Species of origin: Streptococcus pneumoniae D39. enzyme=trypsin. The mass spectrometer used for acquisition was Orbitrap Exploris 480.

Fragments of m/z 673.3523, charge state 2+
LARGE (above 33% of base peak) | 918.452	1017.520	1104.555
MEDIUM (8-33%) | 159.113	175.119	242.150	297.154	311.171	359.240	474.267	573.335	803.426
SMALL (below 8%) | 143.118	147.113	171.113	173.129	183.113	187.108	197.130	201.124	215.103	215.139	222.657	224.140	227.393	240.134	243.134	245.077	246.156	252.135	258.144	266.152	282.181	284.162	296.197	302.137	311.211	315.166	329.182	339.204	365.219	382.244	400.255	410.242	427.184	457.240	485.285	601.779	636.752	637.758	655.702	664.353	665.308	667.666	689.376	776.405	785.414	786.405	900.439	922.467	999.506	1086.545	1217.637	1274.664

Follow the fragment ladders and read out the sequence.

The precursor's neutral mass is 1344.690 Da, given m/z 673.3523 and charge 2+.

y ladder (C-terminus first), start = water + proton (19.018):
y1 175.119: +156.101 = R
y2 246.156: +71.037 = A
y3 359.240: +113.084 = L/I
y4 474.267: +115.027 = D
y5 573.335: +99.068 = V
y7 803.426: +230.091 = a gap consistent with E + T, or M + V
y8 918.452: +115.026 = D
y9 1017.520: +99.068 = V
y10 1104.555: +87.035 = S
y11 1217.637: +113.082 = L/I
y12 1274.664: +57.027 = G
Going from the last y ion to the whole peptide (MH+): 71.03 = A

b ladder from the N-terminus, baseline proton = 1.007:
b? 242.150: +241.143 = a gap consistent with L/I + Q
b? 329.182: +87.032 = S

These singly charged ions give only part of the sequence: AGLSVD<230.091>VDLAR. L = Leu or Ile.

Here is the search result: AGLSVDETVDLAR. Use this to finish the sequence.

ET accounts for the 230.091 gap (calc. 230.090).
Calculated mass 1344.689 Da; observed 1344.690 Da.

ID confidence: firm, 99%
What each peak is:
ion	m/z
int(GL-CO)	143.118
int(SV-CO)	159.113
int(GL)	171.113
int(LS-CO)	173.129
y1	175.119
int(LS-H2O)	183.113
int(SV)	187.108
int(LS)	201.124
int(VD)	215.103
b3-H2O	224.140
int(GLS-H2O)	240.134
b3	242.150
int(DE)	245.077
y2	246.156
int(GLS)	258.144
int(SVD)	302.137
b4-H2O	311.171
b4	329.182
y3	359.240
b5-H2O	410.242
y4-NH3	457.240
y4	474.267
y5	573.335
y7-H2O	785.414
y7-NH3	786.405
y7	803.426
y8-H2O	900.439
y8	918.452
y9-H2O	999.506
y9	1017.520
y10-H2O	1086.545
y10	1104.555
y11	1217.637
y12	1274.664